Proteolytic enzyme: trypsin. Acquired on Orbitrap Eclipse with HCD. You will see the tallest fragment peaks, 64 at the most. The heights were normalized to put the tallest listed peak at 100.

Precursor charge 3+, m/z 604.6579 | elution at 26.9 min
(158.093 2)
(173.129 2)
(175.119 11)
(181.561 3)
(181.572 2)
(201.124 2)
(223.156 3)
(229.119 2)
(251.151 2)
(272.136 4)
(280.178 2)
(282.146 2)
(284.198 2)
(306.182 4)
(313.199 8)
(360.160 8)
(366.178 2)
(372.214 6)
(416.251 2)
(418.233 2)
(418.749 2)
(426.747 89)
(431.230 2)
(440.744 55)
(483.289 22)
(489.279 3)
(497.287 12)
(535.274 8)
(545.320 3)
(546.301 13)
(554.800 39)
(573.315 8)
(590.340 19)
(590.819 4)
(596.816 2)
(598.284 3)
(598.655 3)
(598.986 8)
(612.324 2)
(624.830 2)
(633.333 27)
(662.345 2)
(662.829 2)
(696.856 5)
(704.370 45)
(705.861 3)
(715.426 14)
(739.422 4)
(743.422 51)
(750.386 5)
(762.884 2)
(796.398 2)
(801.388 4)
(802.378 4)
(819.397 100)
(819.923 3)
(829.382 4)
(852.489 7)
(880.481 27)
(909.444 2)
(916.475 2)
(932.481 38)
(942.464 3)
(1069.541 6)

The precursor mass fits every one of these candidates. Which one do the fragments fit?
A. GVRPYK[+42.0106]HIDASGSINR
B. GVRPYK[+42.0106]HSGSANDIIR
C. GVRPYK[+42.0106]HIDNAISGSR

Candidate A: GVRPYK[+42.0106]HIDASGSINR. Matched b and y ions stand at 20 for A, 12 for B and 15 for C.

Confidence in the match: secure, 99%
Marked peaks: 175.12 [y1] | 489.28 [y4] | 546.30 [y5] | 633.33 [y6] | 704.37 [y7] | 819.40 [y8] | 932.48 [y9] | 1069.54 [y10] | 535.27 [y10²⁺] | 750.39 [y13²⁺] | 313.20 [b3] | 573.32 [b5] | 743.42 [b6] | 372.21 [b6²⁺] | 880.48 [b7] | 440.74 [b7²⁺] | 497.29 [b8²⁺] | 554.80 [b9²⁺] | 662.35 [b12²⁺] | 705.86 [b13²⁺] | 158.09 [y1-NH3] | 272.14 [y2-NH3] | 801.39 [y8-H2O] | 802.38 [y8-NH3] | 819.92 [y14-NH3²⁺] | 624.83 [b11-H2O²⁺] | 696.86 [b13-H2O²⁺] | 545.32 [a5] | 715.43 [a6] | 852.49 [a7] | 598.66 [p-H2O³⁺] | 598.99 [p-NH3³⁺] | 173.13 [int SI-CO] | 201.12 [int SI] | 223.16 [int HI-CO] | 229.12 [int ID] | 251.15 [int HI] | 366.18 [int HID] | 431.23 [int PYK[+42.0106]] | 796.40 [int PYK[+42.0106]HID]